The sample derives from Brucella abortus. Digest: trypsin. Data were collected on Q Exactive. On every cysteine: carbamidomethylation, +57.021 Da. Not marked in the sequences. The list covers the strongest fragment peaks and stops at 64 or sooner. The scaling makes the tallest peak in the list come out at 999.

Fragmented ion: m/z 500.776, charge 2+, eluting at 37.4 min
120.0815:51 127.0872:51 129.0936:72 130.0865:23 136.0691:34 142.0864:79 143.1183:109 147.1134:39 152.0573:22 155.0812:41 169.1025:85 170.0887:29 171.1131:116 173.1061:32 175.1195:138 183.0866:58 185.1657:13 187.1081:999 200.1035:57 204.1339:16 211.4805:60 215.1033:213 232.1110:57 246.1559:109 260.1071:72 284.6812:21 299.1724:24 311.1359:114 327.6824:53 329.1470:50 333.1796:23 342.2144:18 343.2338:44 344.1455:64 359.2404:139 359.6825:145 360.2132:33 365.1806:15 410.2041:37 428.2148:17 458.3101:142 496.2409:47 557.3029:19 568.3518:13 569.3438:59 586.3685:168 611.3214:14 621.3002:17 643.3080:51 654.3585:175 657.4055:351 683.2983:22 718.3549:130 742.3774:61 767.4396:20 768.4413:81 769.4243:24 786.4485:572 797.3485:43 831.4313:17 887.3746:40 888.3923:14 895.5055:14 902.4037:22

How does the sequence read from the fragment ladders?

The neutral mass is 999.537 Da for the 2+ precursor at m/z 500.776.

y ladder from the C-terminus, baseline water + proton = 19.018:
y1 175.1195: +156.1017 = R
y2 246.1559: +71.0364 = A
y3 359.2404: +113.0845 = L/I
y4 458.3101: +99.0697 = V
y5 586.3685: +128.0584 = Q
y6 657.4055: +71.0370 = A
y7 786.4485: +129.0430 = E
Remaining mass between the last y ion and MH+: 214.10 = perhaps D + V (order unknown)

From a start of one proton (1.007), the b ions read from the N-terminal end:
b2 215.1033: +214.0960 = perhaps D + V (order unknown)
b3 344.1455: +129.0422 = E

Combined: <214.0960>EAQVLAR. These steps give only the mass of each gap. L stands for leucine or isoleucine, which have the same mass.

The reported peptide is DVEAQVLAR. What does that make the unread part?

The gap of 214.0960 is DV, calculated 214.095.
Peptide mass: 999.535 Da (calculated).

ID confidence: 99%
Interpreted peaks: y1 at 175.1195 | a2 at 187.1081 | int AQ at 200.1035 | b2 at 215.1033 | y2 at 246.1559 | int AQV at 299.1724 | int EAQ-H2O at 311.1359 | int EAQ at 329.1470 | y3-NH3 at 342.2144 | b3 at 344.1455 | y3 at 359.2404 | int VEAQ at 428.2148 | y4 at 458.3101 | y5-NH3 at 569.3438 | y5 at 586.3685 | y6 at 657.4055 | y7-H2O at 768.4413 | y7-NH3 at 769.4243 | y7 at 786.4485
Apparently also in the isolation window: VCVFYGEK [z=2] - y1 at 147.1134 | b2 at 260.1071 | y3 at 333.1796 | y4 at 496.2409 | y5 at 643.3080 | y6 at 742.3774 | y7 at 902.4037